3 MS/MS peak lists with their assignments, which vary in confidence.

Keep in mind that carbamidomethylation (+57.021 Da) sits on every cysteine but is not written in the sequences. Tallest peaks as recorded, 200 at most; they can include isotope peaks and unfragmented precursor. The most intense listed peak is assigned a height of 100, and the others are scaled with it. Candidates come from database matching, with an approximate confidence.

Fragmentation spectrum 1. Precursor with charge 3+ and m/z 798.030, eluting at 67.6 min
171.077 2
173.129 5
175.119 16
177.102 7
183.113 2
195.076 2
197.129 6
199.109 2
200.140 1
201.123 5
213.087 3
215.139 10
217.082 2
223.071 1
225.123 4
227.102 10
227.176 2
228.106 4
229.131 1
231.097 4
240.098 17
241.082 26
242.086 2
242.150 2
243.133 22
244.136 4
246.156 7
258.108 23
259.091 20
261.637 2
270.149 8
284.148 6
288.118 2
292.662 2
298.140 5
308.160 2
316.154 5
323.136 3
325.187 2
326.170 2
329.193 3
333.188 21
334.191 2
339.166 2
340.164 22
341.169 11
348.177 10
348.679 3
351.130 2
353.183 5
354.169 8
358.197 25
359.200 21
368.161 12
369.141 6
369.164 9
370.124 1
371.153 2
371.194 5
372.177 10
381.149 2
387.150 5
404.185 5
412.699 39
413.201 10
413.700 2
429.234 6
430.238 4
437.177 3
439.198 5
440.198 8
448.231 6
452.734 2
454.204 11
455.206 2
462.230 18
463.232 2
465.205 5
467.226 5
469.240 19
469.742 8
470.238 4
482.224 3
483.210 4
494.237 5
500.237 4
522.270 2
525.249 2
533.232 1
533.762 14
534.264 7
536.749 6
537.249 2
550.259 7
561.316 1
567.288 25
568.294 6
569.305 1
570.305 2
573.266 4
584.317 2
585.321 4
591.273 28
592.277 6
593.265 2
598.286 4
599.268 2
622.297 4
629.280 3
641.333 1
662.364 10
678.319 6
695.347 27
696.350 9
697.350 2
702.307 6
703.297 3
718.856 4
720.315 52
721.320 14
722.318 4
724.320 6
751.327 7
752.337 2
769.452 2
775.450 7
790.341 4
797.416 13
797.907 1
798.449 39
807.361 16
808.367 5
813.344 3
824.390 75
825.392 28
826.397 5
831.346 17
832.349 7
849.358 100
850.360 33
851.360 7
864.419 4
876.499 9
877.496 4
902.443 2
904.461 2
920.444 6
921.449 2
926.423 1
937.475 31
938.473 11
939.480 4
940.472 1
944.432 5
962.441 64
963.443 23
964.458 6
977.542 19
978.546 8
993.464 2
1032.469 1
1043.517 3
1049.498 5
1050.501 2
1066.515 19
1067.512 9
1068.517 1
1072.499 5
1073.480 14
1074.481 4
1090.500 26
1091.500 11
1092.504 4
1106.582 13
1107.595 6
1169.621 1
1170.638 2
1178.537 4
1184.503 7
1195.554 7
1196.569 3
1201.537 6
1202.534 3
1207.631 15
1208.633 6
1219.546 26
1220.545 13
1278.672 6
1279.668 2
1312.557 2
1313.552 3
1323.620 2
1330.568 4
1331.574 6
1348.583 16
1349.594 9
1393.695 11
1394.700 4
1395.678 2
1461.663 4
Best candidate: [Carbamyl]-M[Oxidation]QQNIQELEEQLEEEESAR
Probability correct: 0.90
Bond coverage: 12 of 18; Measured neutral mass: 2391.068 Da; Stretches of unproven order: M1-E7
Labelled peaks:
175.119	y1
229.131	y2-17
246.156	y2
288.118	int ESA
333.188	y3
334.191	y3 isotope
353.183	int IQE-18
369.141	int EEQ-18
371.194	int IQE
372.177	int ELE
387.150	int EEQ
462.230	y4
463.232	y4 isotope
500.237	int QELE
536.749	y9-18^2
537.249	y9-18^2 isotope
573.266	y5-18
591.273	y5
592.277	y5 isotope
702.307	y6-18
720.315	y6
721.320	y6 isotope
722.318	y6 2nd isotope
831.346	y7-18
832.349	y7-18 isotope
849.358	y7
850.360	y7 isotope
851.360	y7 2nd isotope
944.432	y8-18
962.441	y8
963.443	y8 isotope
1072.499	y9-18
1073.480	y9-17
1074.481	y9-17 isotope
1090.500	y9
1091.500	y9 isotope
1092.504	y9 2nd isotope
1201.537	y10-18
1202.534	y10-18 isotope
1219.546	y10
1220.545	y10 isotope
1330.568	y11-18
1331.574	y11-18 isotope
1348.583	y11
1349.594	y11 isotope
1461.663	y12

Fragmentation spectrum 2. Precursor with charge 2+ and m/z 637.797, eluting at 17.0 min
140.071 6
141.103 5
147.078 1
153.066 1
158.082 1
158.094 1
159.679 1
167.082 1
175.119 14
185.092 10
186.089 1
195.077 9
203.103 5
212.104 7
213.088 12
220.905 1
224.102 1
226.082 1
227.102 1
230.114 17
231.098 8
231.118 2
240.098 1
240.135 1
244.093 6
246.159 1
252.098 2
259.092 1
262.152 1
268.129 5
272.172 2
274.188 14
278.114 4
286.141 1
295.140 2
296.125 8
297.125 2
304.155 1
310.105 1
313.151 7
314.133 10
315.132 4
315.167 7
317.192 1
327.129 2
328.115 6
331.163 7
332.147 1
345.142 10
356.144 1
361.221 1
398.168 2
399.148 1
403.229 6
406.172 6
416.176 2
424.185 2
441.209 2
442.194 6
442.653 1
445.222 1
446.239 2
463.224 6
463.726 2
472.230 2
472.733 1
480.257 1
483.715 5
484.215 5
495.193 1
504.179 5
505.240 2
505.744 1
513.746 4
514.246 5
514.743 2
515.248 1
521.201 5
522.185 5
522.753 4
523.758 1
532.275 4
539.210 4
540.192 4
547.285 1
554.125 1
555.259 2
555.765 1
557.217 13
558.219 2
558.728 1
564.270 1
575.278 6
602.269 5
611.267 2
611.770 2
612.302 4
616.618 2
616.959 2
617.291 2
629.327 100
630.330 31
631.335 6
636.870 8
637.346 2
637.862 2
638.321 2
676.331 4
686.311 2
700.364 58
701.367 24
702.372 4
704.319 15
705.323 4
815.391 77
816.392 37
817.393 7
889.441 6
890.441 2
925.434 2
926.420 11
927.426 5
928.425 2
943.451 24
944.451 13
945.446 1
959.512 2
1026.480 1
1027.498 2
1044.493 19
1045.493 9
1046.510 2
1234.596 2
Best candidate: QTTQDAPEEVR with an M+1 precursor
Probability correct: 0.70
Not ruled out: Q[Deamidated]TTQDAPEEVR - 0.20
Either deamidation, or the instrument picked a heavier isotope.
Measured neutral mass: 1273.579 Da (M+1 peak)
Labelled peaks for the first candidate:
158.094	y1-17
175.119	y1
185.092	int TT-18
203.103	int TT
212.104	b2-18
213.088	b2-17
227.102	int PE
230.114	b2
231.098	int EE-28
231.118	b2 isotope
244.093	int QD
259.092	int EE
274.188	y2
313.151	b3-18
314.133	b3-17
315.132	int QDA
315.167	y5^2
327.129	int TQD-18
331.163	b3
345.142	int TQD
356.144	int PEE
403.229	y3
416.176	int TQDA
441.209	b4-18
442.194	b4-17
463.224	y8-18^2
463.726	y8-18^2 isotope
472.230	y8^2
472.733	y8^2 isotope
513.746	y9-18^2
514.246	y9-18^2 isotope
514.743	y9-18^2 2nd isotope
515.248	y9-18^2 3rd isotope
522.753	y9^2
532.275	y4
557.217	b5-17
558.219	b5-17 isotope
564.270	y10-18^2
612.302	y5-17
629.327	y5
630.330	y5 isotope
631.335	y5 2nd isotope
700.364	y6
701.367	y6 isotope
702.372	y6 2nd isotope
815.391	y7
816.392	y7 isotope
817.393	y7 2nd isotope
925.434	y8-18
926.420	y8-17
927.426	y8-17 isotope
928.425	y8-17 2nd isotope
943.451	y8
944.451	y8 isotope
945.446	y8 2nd isotope
1026.480	y9-18
1044.493	y9
1045.493	y9 isotope

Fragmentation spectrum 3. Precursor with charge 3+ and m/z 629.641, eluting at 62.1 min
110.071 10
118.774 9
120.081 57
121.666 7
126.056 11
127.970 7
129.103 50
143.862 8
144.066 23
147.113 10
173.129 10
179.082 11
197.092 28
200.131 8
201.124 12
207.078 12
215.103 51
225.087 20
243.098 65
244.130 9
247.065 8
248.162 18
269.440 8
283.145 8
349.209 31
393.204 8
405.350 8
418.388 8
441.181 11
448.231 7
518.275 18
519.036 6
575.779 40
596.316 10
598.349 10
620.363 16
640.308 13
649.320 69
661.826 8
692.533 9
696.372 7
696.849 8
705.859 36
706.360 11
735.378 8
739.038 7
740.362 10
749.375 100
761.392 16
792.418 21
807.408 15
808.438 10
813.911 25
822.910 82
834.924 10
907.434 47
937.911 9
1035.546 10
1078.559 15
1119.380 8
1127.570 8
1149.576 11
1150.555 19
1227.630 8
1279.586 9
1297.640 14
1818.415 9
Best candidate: [Acetyl]-EAFSLFDKDGDGTITTK
Probability correct: 0.99
Bond coverage: 13 of 16; Measured neutral mass: 1885.901 Da; Stretches of unproven order: E1-A2, G12-I14
Labelled peaks:
120.081	imm F
129.103	y1-18
144.066	a1
147.113	y1
173.129	int SL-28
201.124	int SL
215.103	a2
225.087	b2-18
243.098	b2
244.130	int DK
248.162	y2
349.209	y3
518.275	y10^2
575.779	y11^2
620.363	y6
640.308	y12-18^2
649.320	y12^2
696.849	y13-18^2
705.859	y13^2
706.360	y13^2 isotope
735.378	y7
740.362	y14-18^2
749.375	y14^2
792.418	y8
813.911	y15-18^2
822.910	y15^2
907.434	y9
1035.546	y10
1150.555	y11
1297.640	y12

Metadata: The origin of the sample is Homo sapiens. Protease: trypsin. Note that fragmentation was by HCD.